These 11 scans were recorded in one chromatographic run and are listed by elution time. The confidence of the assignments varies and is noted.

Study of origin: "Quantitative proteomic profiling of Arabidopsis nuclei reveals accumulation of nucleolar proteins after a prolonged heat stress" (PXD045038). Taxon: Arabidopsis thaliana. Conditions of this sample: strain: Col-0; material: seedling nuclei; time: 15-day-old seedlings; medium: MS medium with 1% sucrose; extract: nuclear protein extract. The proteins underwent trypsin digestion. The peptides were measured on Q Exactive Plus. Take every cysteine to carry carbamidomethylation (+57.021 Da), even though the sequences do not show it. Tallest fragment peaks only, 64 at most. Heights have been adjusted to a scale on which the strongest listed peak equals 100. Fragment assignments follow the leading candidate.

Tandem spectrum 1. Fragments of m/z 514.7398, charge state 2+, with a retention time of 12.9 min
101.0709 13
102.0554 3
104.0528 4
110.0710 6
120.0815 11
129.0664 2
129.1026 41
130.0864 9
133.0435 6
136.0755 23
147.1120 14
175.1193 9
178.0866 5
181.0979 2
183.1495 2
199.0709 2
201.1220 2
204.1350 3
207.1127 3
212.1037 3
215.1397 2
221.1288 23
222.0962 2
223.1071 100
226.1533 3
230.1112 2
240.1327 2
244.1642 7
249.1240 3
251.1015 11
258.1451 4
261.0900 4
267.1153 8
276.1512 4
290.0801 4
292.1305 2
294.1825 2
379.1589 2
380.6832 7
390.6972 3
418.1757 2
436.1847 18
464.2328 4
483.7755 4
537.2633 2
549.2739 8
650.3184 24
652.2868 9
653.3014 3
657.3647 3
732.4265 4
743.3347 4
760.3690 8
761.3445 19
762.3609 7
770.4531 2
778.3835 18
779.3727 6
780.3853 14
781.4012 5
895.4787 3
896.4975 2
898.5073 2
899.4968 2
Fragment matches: [(101.07, "immonium Q"), (102.06, "immonium E"), (129.10, "y1-H2O"), (130.09, "y1-NH3"), (133.04, "immonium C(cam)"), (136.08, "immonium Y"), (147.11, "y1"), (212.10, "int. QT-H2O"), (215.14, "int. TL"), (223.11, "a2"), (230.11, "int. QT"), (251.10, "b2"), (258.15, "y2-H2O"), (276.15, "y2"), (290.08, "int. CE"), (292.13, "int. YQ"), (379.16, "b3"), (380.68, "y6-H2O²⁺"), (418.18, "y3-H2O"), (436.18, "y3"), (549.27, "y4"), (650.32, "y5"), (760.37, "y6-H2O"), (761.34, "y6-NH3"), (778.38, "y6")]
Matches: {"SYQTLCEK": "99%"}

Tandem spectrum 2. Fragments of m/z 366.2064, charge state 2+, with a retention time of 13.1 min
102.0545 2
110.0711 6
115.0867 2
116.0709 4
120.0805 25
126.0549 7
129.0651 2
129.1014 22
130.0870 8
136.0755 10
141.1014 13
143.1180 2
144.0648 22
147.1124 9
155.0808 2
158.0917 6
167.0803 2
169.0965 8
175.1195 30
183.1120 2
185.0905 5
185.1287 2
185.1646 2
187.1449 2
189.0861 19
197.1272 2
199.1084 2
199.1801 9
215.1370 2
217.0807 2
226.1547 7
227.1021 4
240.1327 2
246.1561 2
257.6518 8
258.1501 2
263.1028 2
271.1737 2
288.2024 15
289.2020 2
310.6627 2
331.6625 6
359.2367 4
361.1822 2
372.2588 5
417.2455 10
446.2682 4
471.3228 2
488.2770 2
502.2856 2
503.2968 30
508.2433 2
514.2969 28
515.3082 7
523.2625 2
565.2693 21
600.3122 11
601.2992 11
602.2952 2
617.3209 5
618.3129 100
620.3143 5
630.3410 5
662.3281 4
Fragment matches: [(143.12, "a2"), (158.09, "y1-NH3"), (175.12, "y1"), (240.13, "b3-H2O"), (271.17, "y2-NH3"), (288.20, "y2"), (359.24, "y3"), (600.31, "y6-H2O"), (601.30, "y6-NH3"), (618.31, "y6")]
Matches: {"LGSDAIR": "55%"}

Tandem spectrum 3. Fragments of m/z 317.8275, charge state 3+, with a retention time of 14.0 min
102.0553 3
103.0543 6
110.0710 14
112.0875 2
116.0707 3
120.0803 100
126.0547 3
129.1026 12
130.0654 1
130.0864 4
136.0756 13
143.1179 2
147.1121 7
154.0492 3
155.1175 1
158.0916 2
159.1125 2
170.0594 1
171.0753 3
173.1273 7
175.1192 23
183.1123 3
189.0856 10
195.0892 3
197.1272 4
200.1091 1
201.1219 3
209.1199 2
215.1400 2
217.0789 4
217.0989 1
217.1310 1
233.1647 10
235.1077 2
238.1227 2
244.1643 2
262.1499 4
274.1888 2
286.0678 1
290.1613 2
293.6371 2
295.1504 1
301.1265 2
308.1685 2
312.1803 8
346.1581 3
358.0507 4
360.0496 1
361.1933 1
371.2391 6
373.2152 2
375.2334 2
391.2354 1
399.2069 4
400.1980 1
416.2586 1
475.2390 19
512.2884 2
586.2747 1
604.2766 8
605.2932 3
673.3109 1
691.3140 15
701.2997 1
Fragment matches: [(102.06, "immonium E"), (110.07, "immonium H"), (112.09, "immonium R-NH3"), (120.08, "immonium F"), (136.08, "immonium Y"), (158.09, "y1-NH3"), (173.13, "int. LS-CO"), (175.12, "y1"), (183.11, "int. LS-H2O"), (189.09, "int. SE-CO"), (201.12, "int. LS"), (217.08, "int. SE"), (233.16, "a2"), (238.12, "y3²⁺"), (293.64, "y4-H2O²⁺"), (295.15, "y2-NH3"), (301.13, "int. YH"), (312.18, "y2"), (346.16, "y5²⁺"), (475.24, "y3"), (586.27, "y4-H2O"), (604.28, "y4"), (673.31, "y5-H2O"), (691.31, "y5")]
Matches: {"FLSEYHR": "99%"}

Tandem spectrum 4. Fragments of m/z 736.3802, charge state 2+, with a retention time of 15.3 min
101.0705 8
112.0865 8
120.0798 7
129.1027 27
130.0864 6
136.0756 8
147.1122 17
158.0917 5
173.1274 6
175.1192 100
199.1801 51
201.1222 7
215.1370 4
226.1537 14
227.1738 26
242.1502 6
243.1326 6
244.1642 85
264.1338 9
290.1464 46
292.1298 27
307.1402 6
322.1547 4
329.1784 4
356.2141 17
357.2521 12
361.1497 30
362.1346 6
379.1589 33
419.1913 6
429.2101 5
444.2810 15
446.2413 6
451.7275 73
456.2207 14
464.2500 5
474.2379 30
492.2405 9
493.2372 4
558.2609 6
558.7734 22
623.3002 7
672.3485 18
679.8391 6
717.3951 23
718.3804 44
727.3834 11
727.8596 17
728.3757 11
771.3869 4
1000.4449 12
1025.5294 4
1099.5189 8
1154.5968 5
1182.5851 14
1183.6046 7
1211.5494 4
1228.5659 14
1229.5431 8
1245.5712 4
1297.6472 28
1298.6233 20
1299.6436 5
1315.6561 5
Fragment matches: [(112.09, "immonium R-NH3"), (158.09, "y1-NH3"), (175.12, "y1"), (199.18, "a2"), (227.17, "b2"), (243.13, "int. IE"), (290.15, "y2"), (356.21, "b3"), (419.19, "y3"), (451.73, "y7²⁺"), (558.26, "y4-NH3"), (558.77, "y9²⁺"), (623.30, "y10²⁺"), (679.84, "y11²⁺"), (727.38, "precursor-H2O²⁺"), (727.86, "precursor-NH3²⁺"), (771.39, "y6-NH3"), (1000.44, "y8-NH3"), (1099.52, "y9-NH3"), (1228.57, "y10-NH3"), (1245.57, "y10"), (1297.65, "b11")]
Matches: {"IIEVDNNVREDR": "99%"}

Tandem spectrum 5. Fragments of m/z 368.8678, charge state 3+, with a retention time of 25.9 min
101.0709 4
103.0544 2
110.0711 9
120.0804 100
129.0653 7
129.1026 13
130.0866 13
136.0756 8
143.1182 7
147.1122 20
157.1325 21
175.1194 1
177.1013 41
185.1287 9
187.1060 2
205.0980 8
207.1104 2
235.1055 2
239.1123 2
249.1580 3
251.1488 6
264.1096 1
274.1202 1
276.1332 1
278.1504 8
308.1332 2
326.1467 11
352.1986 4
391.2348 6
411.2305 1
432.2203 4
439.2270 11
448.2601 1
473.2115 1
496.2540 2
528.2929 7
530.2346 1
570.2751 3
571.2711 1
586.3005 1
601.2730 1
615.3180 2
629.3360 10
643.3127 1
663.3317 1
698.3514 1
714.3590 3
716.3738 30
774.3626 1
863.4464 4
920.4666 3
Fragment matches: [(101.07, "int. AG-CO"), (110.07, "immonium H"), (120.08, "immonium F"), (129.07, "int. AG"), (129.10, "y1-H2O"), (130.09, "y1-NH3"), (147.11, "y1"), (157.13, "a2"), (177.10, "int. GF-CO"), (185.13, "b2"), (205.10, "int. GF"), (207.11, "int. FS-CO"), (235.11, "int. FS"), (239.11, "int. TH"), (251.15, "int. HL"), (276.13, "int. AGF"), (278.15, "y2"), (308.13, "int. STH-H2O"), (326.15, "int. STH"), (352.20, "int. THL"), (391.23, "y3"), (432.22, "y7²⁺"), (439.23, "int. STHL"), (473.21, "int. FSTH"), (496.25, "y9²⁺"), (528.29, "y4"), (629.34, "y5"), (714.36, "b7"), (716.37, "y6"), (863.45, "y7"), (920.47, "y8")]
Matches: {"IAGFSTHLMK": "99%"}

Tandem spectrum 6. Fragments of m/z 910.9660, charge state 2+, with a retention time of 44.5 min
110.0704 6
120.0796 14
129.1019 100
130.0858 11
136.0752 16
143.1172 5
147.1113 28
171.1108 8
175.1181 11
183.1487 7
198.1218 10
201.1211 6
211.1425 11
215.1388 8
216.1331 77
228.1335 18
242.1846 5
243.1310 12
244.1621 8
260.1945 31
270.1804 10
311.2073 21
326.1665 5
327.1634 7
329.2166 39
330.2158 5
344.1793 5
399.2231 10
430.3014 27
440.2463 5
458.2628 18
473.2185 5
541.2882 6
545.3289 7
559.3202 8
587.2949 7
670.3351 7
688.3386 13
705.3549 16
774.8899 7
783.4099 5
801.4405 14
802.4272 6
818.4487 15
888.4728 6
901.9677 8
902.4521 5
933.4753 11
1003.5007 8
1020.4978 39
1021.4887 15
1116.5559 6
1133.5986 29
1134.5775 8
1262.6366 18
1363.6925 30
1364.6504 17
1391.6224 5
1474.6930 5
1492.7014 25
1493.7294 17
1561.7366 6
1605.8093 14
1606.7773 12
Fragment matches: [(129.10, "y1-H2O"), (130.09, "y1-NH3"), (143.12, "int. GI-CO"), (147.11, "y1"), (171.11, "int. GI"), (198.12, "b2-H2O"), (201.12, "int. LS"), (216.13, "b2"), (242.18, "y2-H2O"), (260.19, "y2"), (311.21, "b3-H2O"), (329.22, "b3"), (344.18, "int. IET"), (399.22, "int. DGIL"), (430.30, "y4"), (440.25, "b4-H2O"), (458.26, "b4"), (541.29, "b5-H2O"), (545.33, "y5"), (670.34, "b6-H2O"), (688.34, "b6"), (705.35, "y6"), (783.41, "b7-H2O"), (801.44, "b7"), (818.45, "y7"), (888.47, "b8"), (901.97, "precursor-H2O²⁺"), (902.45, "precursor-NH3²⁺"), (933.48, "y8"), (1003.50, "b9"), (1020.50, "y9"), (1116.56, "y10-NH3"), (1133.60, "y10"), (1262.64, "y11"), (1363.69, "y12"), (1391.62, "b12"), (1474.69, "y13-H2O"), (1492.70, "y13"), (1561.74, "b14"), (1605.81, "y14")]
Matches: {"SKIETELSDICDGILK": "99%"}

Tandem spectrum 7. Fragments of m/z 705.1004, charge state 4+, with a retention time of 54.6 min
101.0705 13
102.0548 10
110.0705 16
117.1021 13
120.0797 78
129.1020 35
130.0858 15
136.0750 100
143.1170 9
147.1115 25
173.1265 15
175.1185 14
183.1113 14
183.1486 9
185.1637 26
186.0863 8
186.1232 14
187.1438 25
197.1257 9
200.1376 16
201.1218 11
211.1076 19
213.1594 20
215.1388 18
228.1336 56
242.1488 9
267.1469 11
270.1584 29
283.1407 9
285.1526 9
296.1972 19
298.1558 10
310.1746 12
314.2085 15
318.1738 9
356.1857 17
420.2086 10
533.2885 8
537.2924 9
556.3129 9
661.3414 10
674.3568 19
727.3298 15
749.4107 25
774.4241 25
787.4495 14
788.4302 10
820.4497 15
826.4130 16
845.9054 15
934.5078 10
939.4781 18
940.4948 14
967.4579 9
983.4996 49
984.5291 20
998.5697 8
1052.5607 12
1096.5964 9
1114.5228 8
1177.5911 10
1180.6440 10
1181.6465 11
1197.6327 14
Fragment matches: [(102.05, "immonium E"), (110.07, "immonium H"), (120.08, "immonium F"), (129.10, "y1-H2O"), (130.09, "y1-NH3"), (136.08, "immonium Y"), (147.11, "y1"), (200.14, "a2"), (211.11, "b2-NH3"), (228.13, "b2"), (285.15, "int. NAV"), (310.17, "y2"), (537.29, "y4"), (674.36, "y5"), (787.45, "y6"), (934.51, "y7"), (1177.59, "y9")]
Matches: {"INAVIHEM(ox)GVFYSYNEFIHNLYK": "90%"}

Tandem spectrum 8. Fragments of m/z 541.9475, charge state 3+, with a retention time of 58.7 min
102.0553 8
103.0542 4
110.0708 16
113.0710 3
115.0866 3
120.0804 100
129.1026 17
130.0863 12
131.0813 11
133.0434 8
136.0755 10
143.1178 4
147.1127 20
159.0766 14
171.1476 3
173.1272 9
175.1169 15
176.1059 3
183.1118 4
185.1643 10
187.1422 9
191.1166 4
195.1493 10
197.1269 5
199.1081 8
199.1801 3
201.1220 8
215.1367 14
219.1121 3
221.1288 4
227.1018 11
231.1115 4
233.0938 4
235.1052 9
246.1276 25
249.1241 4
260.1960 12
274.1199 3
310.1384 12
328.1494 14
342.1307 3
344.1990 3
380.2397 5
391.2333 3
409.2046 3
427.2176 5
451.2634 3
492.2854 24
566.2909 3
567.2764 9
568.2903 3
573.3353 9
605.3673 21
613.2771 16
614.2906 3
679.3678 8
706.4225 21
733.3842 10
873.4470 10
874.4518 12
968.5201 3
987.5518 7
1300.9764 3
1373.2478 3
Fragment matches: [(102.06, "immonium E"), (120.08, "immonium F"), (129.10, "y1-H2O"), (130.09, "y1-NH3"), (131.08, "a2"), (147.11, "y1"), (159.08, "b2"), (173.13, "int. TV-CO"), (183.11, "int. TV-H2O"), (199.11, "int. PE-CO"), (201.12, "int. TV"), (221.13, "int. FT-CO"), (227.10, "int. PE"), (231.11, "int. FT-H2O"), (233.09, "int. TM"), (249.12, "int. FT"), (260.20, "y2"), (310.14, "int. PET-H2O"), (328.15, "int. PET"), (391.23, "y3"), (427.22, "int. PETV"), (492.29, "y4"), (567.28, "b6-H2O"), (605.37, "y5"), (706.42, "y6"), (733.38, "y13²⁺"), (968.52, "y8")]
Matches: {"ASPETVADFTLTMLK": "99%"}

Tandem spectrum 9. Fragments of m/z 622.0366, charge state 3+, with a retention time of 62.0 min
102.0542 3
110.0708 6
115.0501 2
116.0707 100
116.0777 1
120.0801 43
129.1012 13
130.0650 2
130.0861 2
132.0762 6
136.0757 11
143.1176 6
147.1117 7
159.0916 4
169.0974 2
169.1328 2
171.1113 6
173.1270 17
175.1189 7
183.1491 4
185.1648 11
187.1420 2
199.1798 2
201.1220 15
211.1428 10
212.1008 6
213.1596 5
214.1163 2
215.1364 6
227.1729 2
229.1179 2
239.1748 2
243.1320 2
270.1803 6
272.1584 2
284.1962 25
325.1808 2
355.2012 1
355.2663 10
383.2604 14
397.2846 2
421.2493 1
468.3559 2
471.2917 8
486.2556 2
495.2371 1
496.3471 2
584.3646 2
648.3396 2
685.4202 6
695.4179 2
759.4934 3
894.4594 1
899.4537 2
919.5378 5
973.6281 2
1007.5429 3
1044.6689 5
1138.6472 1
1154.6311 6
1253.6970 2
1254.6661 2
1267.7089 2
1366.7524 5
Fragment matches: [(102.05, "immonium E"), (110.07, "immonium H"), (116.07, "y1"), (120.08, "immonium F"), (143.12, "a2"), (171.11, "b2"), (185.16, "int. IV-CO"), (199.18, "int. II-CO"), (201.12, "int. ID-CO"), (213.16, "int. IV"), (215.14, "y2"), (227.17, "int. II"), (229.12, "int. ID"), (270.18, "int. GIV"), (284.20, "b3"), (355.27, "a4"), (383.26, "b4"), (468.36, "a5"), (496.35, "b5"), (695.42, "b13²⁺")]
Matches: {"LGIVIDTIKEHGIIFVP": "90%"}

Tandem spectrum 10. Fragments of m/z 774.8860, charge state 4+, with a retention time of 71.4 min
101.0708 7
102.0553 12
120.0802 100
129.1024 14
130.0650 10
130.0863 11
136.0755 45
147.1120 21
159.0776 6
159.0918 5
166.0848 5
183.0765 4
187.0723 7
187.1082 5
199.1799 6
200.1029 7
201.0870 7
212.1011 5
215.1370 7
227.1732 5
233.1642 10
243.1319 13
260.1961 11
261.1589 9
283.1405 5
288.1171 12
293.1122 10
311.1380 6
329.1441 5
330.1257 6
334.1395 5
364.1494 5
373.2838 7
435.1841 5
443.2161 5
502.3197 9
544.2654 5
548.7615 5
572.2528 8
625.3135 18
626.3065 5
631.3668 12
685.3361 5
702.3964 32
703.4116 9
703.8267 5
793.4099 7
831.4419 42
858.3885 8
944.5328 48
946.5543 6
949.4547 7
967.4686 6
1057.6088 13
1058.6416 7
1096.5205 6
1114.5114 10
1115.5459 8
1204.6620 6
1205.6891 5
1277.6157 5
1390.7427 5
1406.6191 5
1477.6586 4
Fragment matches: [(101.07, "immonium Q"), (102.06, "immonium E"), (120.08, "immonium F"), (129.10, "y1-H2O"), (130.09, "y1-NH3"), (136.08, "immonium Y"), (147.11, "y1"), (159.08, "int. AS"), (183.08, "int. EA-H2O"), (187.07, "int. GE"), (199.18, "int. IL-CO"), (200.10, "int. AQ"), (201.09, "int. EA"), (215.14, "int. LE-CO"), (227.17, "int. IL"), (233.16, "int. FI-CO"), (243.13, "int. LE"), (260.20, "y2"), (261.16, "int. FI"), (288.12, "int. TGE"), (293.11, "int. YE"), (311.14, "int. FY"), (329.14, "int. EAQ"), (330.13, "int. EAE"), (334.14, "int. GEF"), (364.15, "int. YEA"), (373.28, "y3"), (435.18, "int. TGEF"), (502.32, "y4"), (548.76, "b10-H2O²⁺"), (625.31, "b5"), (631.37, "y5"), (702.40, "y6"), (703.83, "b12²⁺"), (793.41, "b7"), (831.44, "y7"), (944.53, "y8"), (949.45, "b9-H2O"), (967.47, "b9"), (1057.61, "y9"), (1096.52, "b10-H2O"), (1204.66, "y10"), (1277.62, "b11"), (1390.74, "y12"), (1406.62, "b12"), (1477.66, "b13")]
Matches: {"VM(ox)IHQPASSFYEAQTGEFILEAEELLK": "99%"}

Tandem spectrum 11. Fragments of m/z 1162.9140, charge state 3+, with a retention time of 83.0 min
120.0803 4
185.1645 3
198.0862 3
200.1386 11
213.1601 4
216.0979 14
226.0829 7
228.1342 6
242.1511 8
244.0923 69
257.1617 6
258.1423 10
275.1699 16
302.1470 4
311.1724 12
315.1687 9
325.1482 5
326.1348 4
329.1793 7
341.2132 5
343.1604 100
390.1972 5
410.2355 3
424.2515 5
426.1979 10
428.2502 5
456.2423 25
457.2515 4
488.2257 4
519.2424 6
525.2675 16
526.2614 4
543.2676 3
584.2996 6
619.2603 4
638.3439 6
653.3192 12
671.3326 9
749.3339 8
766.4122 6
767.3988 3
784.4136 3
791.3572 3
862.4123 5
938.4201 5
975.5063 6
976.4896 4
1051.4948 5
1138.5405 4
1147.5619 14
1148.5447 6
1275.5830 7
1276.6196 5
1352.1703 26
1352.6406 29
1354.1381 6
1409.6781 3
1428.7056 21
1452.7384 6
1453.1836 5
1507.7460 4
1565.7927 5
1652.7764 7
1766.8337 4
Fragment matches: [(120.08, "immonium F"), (185.16, "int. VI-CO"), (213.16, "int. VI"), (216.10, "a2"), (226.08, "b2-H2O"), (242.15, "int. IQ"), (244.09, "b2"), (257.16, "y2-H2O"), (258.14, "y2-NH3"), (275.17, "y2"), (302.15, "int. PGF"), (311.17, "int. IQS-H2O"), (315.17, "a3"), (325.15, "b3-H2O"), (326.13, "b3-NH3"), (329.18, "int. IQS"), (343.16, "b3"), (390.20, "y3"), (428.25, "a4"), (456.24, "b4"), (488.23, "int. PGFW"), (519.24, "y4"), (584.30, "b5"), (653.32, "b6-H2O"), (671.33, "b6"), (749.33, "y6"), (766.41, "b7-H2O"), (767.40, "b7-NH3"), (784.41, "b7"), (862.41, "y7"), (975.51, "y8"), (1147.56, "y10"), (1352.17, "y24²⁺"), (1428.71, "y13"), (1507.75, "y27-NH3²⁺"), (1565.79, "y14")]
Matches: {"NEVIQSIPGFWMTAFLSHPALGDLLTEEDQK": "99%"}